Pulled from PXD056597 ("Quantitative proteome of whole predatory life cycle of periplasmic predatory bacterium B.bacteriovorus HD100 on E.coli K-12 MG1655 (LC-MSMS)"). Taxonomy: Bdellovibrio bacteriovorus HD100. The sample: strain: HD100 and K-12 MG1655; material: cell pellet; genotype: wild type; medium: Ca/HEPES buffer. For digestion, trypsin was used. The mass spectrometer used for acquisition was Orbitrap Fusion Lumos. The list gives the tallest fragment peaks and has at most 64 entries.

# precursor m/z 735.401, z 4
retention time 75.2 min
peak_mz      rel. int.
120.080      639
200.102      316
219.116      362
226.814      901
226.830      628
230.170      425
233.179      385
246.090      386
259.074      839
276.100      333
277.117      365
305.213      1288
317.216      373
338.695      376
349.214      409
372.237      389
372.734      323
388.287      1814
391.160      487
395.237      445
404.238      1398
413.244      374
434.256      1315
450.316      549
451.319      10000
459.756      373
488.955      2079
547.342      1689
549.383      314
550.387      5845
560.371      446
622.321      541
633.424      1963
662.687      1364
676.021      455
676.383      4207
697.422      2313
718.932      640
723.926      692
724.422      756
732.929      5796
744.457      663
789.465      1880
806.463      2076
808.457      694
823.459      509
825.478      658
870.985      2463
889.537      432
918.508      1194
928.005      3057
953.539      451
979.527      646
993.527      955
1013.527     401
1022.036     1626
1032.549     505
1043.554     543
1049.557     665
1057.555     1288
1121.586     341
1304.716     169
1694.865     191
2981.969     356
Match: [+304.2071]-EIELENK[+304.2071]FENMGAQM[+15.9949]VK[+304.2071]
Confidence in the match: 0.99
Mods: a TMTpro tag on the N-terminus, a TMTpro tag on K7, oxidation on M15 and a TMTpro tag on K17 | Calculated mass: 2937.5762 Da | Explained intensity: 76% | Backbone bonds with an ion: 16 of 16 | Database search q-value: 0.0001 | Protein match: Chaperonin GroEL (groEL, Q6MRI1) | Precursor neutral mass: 2937.575 Da | Stretches of unproven order: none
Peak assignments:
120.08 imm. F
200.10 int(AQ)
246.09 int(NM)
276.10 int(QM[+15.9949])
277.12 int(FE)
305.21 cleaved tag
317.22 y3-CH4SO++
349.21 y3++
391.16 int(FEN)
413.24 y4++
434.26 b1
451.32 y1
547.34 b2
550.39 y2
633.42 y3-CH4SO
676.38 b3
697.42 y3
723.93 b7-H2O++
724.42 b7-NH3++
732.93 b7++
789.47 b4
806.46 b8++
808.46 y4-NH3
823.46 int(ENK[+304.2071]F)
825.48 y4
870.99 b9++
889.54 y6-CH4SO
918.51 b5
928.01 b10++
953.54 y6
993.53 b11++
1013.53 b12-NH3++
1022.04 b12++
1032.55 b6
1057.56 b13++
1121.59 b14++